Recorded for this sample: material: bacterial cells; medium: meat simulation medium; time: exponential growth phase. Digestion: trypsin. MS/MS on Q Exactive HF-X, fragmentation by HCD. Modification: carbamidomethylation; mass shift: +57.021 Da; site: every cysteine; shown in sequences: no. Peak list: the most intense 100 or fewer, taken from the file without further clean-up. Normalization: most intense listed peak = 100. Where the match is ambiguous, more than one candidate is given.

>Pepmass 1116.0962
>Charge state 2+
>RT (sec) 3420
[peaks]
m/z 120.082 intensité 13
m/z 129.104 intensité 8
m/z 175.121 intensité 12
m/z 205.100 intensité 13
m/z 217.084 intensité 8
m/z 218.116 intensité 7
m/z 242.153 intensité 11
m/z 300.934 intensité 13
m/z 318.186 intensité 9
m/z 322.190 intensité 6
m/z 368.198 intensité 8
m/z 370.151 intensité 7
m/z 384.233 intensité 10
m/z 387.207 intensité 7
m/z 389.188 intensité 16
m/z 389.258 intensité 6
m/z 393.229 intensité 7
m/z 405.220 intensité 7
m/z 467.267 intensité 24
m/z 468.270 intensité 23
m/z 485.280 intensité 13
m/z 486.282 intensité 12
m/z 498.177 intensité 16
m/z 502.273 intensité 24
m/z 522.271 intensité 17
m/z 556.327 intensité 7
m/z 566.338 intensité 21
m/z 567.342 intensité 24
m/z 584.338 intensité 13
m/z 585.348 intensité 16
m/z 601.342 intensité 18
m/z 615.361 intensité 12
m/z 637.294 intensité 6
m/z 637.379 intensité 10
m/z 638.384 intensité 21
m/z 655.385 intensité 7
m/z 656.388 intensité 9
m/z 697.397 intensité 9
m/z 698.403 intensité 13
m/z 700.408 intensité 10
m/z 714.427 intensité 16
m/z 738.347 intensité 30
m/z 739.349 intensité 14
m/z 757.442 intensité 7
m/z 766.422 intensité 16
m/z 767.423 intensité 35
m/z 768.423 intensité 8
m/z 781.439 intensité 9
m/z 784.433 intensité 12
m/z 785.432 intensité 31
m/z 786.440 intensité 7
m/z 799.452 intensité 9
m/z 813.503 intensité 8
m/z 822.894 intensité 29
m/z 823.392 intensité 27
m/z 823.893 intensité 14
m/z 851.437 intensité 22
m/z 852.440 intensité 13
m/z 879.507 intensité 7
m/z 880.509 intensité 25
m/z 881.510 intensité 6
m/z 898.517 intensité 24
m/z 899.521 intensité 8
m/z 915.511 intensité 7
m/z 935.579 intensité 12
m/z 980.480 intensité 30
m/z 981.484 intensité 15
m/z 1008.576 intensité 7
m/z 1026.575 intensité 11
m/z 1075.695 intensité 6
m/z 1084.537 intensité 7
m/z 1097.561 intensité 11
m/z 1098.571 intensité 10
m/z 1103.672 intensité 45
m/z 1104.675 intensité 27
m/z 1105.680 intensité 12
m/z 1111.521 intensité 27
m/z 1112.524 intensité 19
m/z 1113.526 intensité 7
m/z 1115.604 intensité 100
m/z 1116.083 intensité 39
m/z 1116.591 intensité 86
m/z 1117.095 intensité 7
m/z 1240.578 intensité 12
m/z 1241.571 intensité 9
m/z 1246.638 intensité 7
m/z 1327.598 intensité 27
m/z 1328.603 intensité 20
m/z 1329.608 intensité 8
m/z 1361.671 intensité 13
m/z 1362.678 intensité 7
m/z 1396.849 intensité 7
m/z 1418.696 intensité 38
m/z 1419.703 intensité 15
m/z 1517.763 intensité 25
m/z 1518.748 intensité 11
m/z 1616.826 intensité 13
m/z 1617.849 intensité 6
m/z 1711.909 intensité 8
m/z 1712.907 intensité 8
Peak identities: y_1 +R = 175.121; y_3 +TI = 389.258; y_11 = 1246.638; y_12 +D = 1361.671; y_13 +G = 1418.696; y_14 +V = 1517.763; y_15 +V = 1616.826; b_4 = 502.273; b_5 +L = 615.361; b_6 +V = 714.427; b_7 +V = 813.503; y_7-H2O = 757.442; y_16-H2O = 1711.909; b_6-NH3 = 697.397; y_12 isotope = 1362.678; y_13 isotope = 1419.703; y_16-H2O isotope = 1712.907
Plausible peptides:
1. IPYQLVVGDNEVEEASVTIR [0.90]
Formula: C98H159N25O34
Mass error: +13.3 ppm
Explained intensity: 15%
Bonds covered: 8 of 19
Protein: Threonine--tRNA ligase (thrS, A0AAW9KAG6)
Residues: 598-617
Taxon: Carnobacterium maltaromaticum
Precursor neutral mass: 2230.178 Da
Stretches of unproven order: I1-Q4, N10-V17, T18-I19